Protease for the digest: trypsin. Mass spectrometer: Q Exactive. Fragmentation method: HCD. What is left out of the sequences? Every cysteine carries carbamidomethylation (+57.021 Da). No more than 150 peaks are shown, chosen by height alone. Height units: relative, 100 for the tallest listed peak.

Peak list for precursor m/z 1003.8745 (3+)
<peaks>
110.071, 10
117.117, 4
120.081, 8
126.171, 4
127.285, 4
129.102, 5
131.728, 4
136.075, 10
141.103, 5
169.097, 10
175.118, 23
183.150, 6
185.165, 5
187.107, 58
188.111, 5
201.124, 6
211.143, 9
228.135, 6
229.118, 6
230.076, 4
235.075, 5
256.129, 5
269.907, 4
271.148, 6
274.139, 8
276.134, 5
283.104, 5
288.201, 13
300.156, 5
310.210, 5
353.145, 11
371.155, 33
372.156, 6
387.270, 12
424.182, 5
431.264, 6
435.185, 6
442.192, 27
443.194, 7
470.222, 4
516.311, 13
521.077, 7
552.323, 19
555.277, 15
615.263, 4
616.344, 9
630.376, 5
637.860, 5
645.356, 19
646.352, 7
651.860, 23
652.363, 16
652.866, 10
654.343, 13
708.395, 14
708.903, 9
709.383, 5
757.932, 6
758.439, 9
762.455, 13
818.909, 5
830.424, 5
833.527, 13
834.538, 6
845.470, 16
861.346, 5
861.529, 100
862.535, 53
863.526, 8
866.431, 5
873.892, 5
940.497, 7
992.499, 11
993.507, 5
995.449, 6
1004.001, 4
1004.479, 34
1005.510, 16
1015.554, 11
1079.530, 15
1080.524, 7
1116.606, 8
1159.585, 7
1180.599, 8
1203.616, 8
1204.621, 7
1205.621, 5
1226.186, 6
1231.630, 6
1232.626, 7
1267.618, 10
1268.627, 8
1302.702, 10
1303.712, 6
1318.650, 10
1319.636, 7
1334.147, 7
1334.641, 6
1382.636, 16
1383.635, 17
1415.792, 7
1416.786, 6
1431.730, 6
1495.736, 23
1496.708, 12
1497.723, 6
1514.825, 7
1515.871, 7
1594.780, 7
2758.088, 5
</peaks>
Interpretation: NRPIAPLVPASDALVLDSTSM[+15.9949]SIEEVIR [almost certain, 99%]
Modified residues: oxidation on M21; Elemental formula: C130H221N35O44S; Error: +5.5 ppm; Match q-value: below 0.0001; Observed mass: 3008.602 Da; Residues the ladder does not order: N1-R2, P3-A5, P6-L7, P9-D12
Fragment assignments: y1 +R 175.118, y2 +I 288.201, y3 +V 387.270, y4 +E 516.311, y5 +E 645.356, y6 +I 758.439, y7 +S 845.470, y8 +M[+15.9949] 992.499, y9 +S 1079.530, y10 +T 1180.599, y11 +S 1267.618, y12 +D 1382.636, y13 +L 1495.736, y14 +V 1594.780, b2 +NR 271.148, b5 +PIA 552.323, b7 +PL 762.455, b8 +V 861.529, b8²⁺ 431.264, b12²⁺ 616.344, b13 +A 1302.702, b13²⁺ 651.860, b14 +L 1415.792, b14²⁺ 708.395, b15²⁺ +V 757.932, y11-CH4SO 1203.616, y12-CH4SO 1318.650, y13-CH4SO 1431.730, a8 833.527, AP-CO internal 141.103, AP internal 169.097, PI-CO internal 183.150, SI internal 201.124, PI internal 211.143, LD internal 229.118, SM[+15.9949] internal 235.075, PAS internal 256.129, DAL internal 300.156, PLV internal 310.210, PASD internal 371.155, SM[+15.9949]SI internal 435.185, PASDA internal 442.192, PASDAL internal 555.277, PASD internal 13C 372.156, PASDA internal 13C 443.194, b13²⁺ 13C 652.363, b13²⁺ 13C2 652.866, b14²⁺ 13C 708.903, b8 13C 862.535, y8 13C 993.507, y9 13C 1080.524, y11-CH4SO 13C 1204.621, y11-CH4SO 13C2 1205.621, y11 13C 1268.627, b13 13C 1303.712, y12 13C 1383.635, b14 13C 1416.786